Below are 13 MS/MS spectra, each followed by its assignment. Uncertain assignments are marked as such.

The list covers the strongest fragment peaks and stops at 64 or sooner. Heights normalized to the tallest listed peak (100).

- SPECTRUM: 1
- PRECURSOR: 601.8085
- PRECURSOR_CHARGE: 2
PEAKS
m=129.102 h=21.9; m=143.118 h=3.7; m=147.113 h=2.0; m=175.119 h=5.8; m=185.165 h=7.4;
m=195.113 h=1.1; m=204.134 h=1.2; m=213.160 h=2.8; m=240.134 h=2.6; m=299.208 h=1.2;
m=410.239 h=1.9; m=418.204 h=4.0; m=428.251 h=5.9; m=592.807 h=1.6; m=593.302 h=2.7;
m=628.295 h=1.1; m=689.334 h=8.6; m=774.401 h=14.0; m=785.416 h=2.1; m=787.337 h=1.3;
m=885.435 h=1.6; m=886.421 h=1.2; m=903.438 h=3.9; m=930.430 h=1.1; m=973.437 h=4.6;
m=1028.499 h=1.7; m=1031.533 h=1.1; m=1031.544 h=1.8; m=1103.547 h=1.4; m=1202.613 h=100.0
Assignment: VLSVDRDNER - 99%
Matched intensity: 70%
Peak identities:
175.119  y1
185.165  a2
213.160  b2
418.204  y3
592.807  precursor-H2O^2
593.302  precursor-NH3^2
689.334  y5
785.416  b7
787.337  y6-NH3
903.438  y7
973.437  y8-NH3
1028.499  b9
1103.547  y9
1202.613  precursor

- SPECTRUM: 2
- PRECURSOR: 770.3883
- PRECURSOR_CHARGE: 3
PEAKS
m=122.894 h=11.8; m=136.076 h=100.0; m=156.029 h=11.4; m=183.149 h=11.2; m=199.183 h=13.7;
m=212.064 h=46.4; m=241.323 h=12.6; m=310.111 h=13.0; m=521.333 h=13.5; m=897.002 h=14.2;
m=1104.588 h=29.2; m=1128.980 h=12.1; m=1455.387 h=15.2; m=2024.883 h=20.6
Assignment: NNEIAAAAC[+71.0371]YLPLSESPFISK - 60%
Peak identities:
136.076  immonium Y
212.064  b2-NH3
1104.588  y10

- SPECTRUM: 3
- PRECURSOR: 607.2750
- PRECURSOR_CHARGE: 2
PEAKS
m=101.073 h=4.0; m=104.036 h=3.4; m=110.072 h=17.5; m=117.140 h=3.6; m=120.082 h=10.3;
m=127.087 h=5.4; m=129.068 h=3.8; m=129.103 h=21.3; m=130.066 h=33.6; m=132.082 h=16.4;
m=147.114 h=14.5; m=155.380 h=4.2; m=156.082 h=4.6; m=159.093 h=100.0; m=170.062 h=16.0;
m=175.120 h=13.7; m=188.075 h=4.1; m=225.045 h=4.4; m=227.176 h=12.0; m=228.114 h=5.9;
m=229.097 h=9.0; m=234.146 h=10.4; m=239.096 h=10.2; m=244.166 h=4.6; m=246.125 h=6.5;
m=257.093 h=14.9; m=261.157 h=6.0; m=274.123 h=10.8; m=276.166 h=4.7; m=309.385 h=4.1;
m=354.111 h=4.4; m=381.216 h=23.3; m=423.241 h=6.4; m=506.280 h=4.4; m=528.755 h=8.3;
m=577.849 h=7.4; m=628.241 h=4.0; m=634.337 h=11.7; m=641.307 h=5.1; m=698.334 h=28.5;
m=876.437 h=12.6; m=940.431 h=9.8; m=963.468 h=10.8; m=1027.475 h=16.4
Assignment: WSNQGAM(+15.99)FTR - 99%
Matched intensity: 48%
Peak identities:
101.073  immonium Q
120.082  immonium F
159.093  immonium W
175.120  y1
246.125  a2
274.123  b2
276.166  y2
423.241  y3
506.280  y4-CH4SO
634.337  y6-CH4SO
641.307  y5
698.334  y6
876.437  y8-CH4SO
940.431  y8
963.468  y9-CH4SO
1027.475  y9

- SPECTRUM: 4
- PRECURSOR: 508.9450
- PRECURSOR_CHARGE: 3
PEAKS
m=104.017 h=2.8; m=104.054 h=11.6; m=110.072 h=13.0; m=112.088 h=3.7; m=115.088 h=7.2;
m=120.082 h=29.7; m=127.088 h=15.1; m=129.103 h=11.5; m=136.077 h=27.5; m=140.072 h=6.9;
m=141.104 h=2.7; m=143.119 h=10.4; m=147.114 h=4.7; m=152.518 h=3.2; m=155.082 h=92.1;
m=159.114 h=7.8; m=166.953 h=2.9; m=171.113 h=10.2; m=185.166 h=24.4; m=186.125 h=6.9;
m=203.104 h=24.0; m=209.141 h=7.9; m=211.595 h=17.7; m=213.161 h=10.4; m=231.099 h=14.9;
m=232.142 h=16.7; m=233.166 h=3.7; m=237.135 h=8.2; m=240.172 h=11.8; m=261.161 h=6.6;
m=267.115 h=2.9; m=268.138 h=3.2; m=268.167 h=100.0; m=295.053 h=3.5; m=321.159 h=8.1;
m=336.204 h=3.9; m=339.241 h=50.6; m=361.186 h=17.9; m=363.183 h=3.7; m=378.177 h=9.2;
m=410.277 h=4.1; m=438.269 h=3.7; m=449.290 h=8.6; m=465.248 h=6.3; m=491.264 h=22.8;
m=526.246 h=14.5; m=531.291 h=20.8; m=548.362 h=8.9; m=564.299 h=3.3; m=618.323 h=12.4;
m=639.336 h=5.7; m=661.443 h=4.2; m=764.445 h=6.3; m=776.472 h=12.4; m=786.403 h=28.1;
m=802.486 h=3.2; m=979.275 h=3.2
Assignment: VIVHVIDMSGLEGR - 99%
Matched intensity: 22%
Peak identities:
104.054  immonium M
110.072  immonium H
112.088  immonium R-NH3
185.166  a2
213.161  b2
232.142  y2
336.204  int. VHV
361.186  y3
449.290  b4
465.248  int. HVID
531.291  y5
548.362  b5
618.323  y6
661.443  b6
776.472  b7

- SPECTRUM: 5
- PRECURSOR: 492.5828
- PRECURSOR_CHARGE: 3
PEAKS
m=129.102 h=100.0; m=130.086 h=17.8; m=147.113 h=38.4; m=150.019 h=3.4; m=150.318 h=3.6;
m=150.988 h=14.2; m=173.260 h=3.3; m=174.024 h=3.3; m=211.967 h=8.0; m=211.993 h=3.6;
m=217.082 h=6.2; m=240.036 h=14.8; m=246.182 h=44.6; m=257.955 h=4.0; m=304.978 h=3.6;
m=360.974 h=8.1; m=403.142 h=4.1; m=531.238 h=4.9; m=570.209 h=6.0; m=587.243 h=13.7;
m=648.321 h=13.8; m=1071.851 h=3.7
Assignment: KDNNDIKSEADVK - 90%
Matched intensity: 74%
Peak identities:
129.102  y1-H2O
130.086  y1-NH3
147.113  y1
217.082  int. SE
246.182  y2
570.209  b5-NH3
587.243  b5
648.321  y6

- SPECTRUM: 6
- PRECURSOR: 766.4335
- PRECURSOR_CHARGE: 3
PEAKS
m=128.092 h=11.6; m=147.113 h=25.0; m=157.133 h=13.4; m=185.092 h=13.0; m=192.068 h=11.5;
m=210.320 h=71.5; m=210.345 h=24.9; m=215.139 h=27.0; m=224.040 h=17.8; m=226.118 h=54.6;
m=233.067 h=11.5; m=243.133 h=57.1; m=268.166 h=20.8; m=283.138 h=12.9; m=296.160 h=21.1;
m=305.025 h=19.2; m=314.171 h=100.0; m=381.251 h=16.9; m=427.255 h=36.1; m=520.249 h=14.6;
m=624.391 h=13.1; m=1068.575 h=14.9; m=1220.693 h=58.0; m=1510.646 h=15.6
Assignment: ELAILPQGPSAPEGLTVHQLVK - 90%
Matched intensity: 59%
Peak identities:
147.113  y1
185.092  int. PS
215.139  a2
226.118  int. PQ
243.133  b2
283.138  int. PQG
296.160  b3-H2O
314.171  b3
427.255  b4
1220.693  y11

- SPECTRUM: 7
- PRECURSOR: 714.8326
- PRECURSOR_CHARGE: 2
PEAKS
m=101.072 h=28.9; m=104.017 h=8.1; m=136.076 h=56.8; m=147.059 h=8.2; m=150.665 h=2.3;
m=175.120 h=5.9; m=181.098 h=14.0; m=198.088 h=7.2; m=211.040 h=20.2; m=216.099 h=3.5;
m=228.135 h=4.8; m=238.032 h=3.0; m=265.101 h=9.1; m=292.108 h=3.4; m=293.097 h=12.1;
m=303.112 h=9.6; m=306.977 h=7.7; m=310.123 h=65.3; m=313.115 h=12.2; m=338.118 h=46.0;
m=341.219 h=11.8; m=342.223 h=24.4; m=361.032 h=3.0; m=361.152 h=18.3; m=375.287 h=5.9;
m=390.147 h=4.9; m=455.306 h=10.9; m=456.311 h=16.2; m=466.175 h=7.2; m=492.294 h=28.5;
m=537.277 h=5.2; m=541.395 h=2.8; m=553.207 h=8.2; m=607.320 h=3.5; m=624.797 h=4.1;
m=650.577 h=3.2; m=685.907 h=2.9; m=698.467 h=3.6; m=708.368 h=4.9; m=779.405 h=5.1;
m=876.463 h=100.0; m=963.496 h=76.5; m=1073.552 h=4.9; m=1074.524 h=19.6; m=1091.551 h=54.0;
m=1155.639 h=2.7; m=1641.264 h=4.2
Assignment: YC[+71.0371]QSPATDGLFR - 90%
Peak identities:
101.072  immonium Q
136.076  immonium Y
175.120  y1
198.088  int. QS-H2O
216.099  int. QS
303.112  int. C[+71.0371]Q
310.123  a2
338.118  b2
390.147  int. C[+71.0371]QS
466.175  b3
492.294  y4
537.277  y10-H2O^2
553.207  b4
607.320  y5
624.797  y11-NH3^2
708.368  y6
779.405  y7
876.463  y8
963.496  y9
1073.552  y10-H2O
1074.524  y10-NH3
1091.551  y10

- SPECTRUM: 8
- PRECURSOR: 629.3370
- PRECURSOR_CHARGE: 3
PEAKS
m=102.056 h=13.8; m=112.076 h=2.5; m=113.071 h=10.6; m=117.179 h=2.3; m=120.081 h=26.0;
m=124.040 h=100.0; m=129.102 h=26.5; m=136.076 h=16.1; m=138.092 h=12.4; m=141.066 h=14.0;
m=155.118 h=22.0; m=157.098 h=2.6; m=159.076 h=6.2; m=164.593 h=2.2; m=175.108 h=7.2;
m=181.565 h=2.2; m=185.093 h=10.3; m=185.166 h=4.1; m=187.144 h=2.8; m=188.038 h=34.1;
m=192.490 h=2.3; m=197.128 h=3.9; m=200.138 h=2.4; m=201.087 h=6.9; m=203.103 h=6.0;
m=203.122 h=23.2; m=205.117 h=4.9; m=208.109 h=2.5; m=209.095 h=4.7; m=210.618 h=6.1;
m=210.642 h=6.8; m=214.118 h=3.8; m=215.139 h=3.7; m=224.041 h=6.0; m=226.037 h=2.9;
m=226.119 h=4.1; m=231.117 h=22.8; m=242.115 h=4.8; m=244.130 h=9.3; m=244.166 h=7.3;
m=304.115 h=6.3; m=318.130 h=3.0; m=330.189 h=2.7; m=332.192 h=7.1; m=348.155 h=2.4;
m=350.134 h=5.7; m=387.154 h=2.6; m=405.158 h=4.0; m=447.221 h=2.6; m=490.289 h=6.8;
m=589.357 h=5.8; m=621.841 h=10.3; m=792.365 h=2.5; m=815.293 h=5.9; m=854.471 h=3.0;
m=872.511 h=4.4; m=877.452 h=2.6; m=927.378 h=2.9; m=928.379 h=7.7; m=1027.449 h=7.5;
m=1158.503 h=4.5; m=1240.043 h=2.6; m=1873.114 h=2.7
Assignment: TTTTTLIYEMLKAGSQK - 60%
Peak identities:
102.056  immonium E
129.102  y1-H2O
136.076  immonium Y
138.092  y2^2
175.108  a2
185.093  b2-H2O
203.103  b2
877.452  b8-H2O

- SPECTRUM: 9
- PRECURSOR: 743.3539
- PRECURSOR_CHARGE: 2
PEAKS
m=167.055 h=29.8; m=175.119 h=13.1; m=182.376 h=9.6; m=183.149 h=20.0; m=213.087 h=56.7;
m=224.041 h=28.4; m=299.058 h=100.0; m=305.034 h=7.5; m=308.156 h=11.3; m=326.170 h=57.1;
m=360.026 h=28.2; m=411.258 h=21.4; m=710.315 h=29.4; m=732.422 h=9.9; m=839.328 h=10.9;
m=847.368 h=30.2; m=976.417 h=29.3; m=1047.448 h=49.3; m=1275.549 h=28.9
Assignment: LPDIAEHTSSMER - 99%
Matched intensity: 57%
Peak identities:
175.119  y1
183.149  a2
213.087  int. PD
308.156  b3-H2O
326.170  b3
710.315  y6
847.368  y7
976.417  y8
1047.448  y9
1275.549  y11

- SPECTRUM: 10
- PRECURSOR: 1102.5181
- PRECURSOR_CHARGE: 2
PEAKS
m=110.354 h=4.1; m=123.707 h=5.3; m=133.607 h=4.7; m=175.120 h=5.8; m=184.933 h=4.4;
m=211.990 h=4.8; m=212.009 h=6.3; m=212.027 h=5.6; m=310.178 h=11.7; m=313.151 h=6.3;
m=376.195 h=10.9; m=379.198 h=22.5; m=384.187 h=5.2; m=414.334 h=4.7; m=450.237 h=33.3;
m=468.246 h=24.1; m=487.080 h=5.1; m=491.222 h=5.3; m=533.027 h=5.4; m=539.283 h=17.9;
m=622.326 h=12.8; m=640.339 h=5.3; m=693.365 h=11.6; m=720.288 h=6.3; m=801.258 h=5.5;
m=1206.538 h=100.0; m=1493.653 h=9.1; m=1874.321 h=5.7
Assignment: [-17.0265]-QVVSAATAC[+71.0371]IPFLENDDSNR - 90%
Peak identities:
175.120  y1
310.178  b3
376.195  y3
379.198  b4-H2O
450.237  b5-H2O
468.246  b5
491.222  y4
539.283  b6
622.326  b7-H2O
640.339  b7
693.365  b8-H2O
720.288  y6
1206.538  y10
1493.653  y12

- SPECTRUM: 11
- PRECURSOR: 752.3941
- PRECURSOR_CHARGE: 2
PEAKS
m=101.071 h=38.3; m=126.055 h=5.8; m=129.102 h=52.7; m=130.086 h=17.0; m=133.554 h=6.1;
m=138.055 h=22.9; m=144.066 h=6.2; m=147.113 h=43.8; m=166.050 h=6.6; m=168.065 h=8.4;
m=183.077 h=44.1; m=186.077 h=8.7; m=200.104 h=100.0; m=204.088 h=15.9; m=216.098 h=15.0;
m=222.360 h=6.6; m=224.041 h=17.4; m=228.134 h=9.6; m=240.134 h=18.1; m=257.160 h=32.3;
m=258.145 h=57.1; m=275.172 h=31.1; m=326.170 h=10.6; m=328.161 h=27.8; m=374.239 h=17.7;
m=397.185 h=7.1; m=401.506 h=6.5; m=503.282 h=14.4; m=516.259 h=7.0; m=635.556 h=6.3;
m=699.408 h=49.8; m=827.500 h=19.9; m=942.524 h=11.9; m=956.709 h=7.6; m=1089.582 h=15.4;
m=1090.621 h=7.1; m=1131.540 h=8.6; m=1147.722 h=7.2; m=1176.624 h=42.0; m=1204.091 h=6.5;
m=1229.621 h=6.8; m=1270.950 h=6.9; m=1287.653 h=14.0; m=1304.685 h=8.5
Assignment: AQQSFDKPVEVQK - 99%
Matched intensity: 79%
Peak identities:
101.071  immonium Q
129.102  y1-H2O
130.086  y1-NH3
147.113  y1
183.077  b2-NH3
200.104  b2
216.098  int. QS
228.134  int. VQ
257.160  y2-H2O
258.145  y2-NH3
275.172  y2
326.170  int. PVE
328.161  b3
374.239  y3
397.185  b4-H2O
503.282  y4
699.408  y6
827.500  y7
942.524  y8
1089.582  y9
1176.624  y10
1229.621  b11
1287.653  y11-NH3
1304.685  y11

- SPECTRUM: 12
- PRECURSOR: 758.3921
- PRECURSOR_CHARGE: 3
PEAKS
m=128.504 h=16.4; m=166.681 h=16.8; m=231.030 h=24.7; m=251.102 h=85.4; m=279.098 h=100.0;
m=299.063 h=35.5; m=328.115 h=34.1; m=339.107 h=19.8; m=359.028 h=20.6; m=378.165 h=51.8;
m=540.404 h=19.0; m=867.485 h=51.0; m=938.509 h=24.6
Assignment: DYVIPDDIQYLAPFTLPHR - 60%
Peak identities:
251.102  a2
279.098  b2
328.115  int. PDD
378.165  b3
867.485  y7
938.509  y8

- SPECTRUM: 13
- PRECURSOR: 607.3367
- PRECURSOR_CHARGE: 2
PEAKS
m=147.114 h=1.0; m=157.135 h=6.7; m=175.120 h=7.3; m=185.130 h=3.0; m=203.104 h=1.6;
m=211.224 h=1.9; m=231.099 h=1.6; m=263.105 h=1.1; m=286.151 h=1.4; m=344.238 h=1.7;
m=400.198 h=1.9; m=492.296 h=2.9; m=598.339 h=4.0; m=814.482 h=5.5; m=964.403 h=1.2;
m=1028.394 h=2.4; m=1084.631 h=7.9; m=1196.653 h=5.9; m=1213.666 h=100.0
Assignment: ENRPTSIIQR - 90%
Matched intensity: 81%
Peak identities:
175.120  y1
286.151  y2-NH3
400.198  b3
598.339  precursor-H2O^2
814.482  y7
1084.631  y9
1213.666  precursor

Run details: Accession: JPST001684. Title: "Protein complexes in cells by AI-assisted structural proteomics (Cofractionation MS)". Organism of origin: Bacillus subtilis subsp. subtilis str. 168. The protease used was trypsin. Tandem mass spectra were obtained on Q Exactive.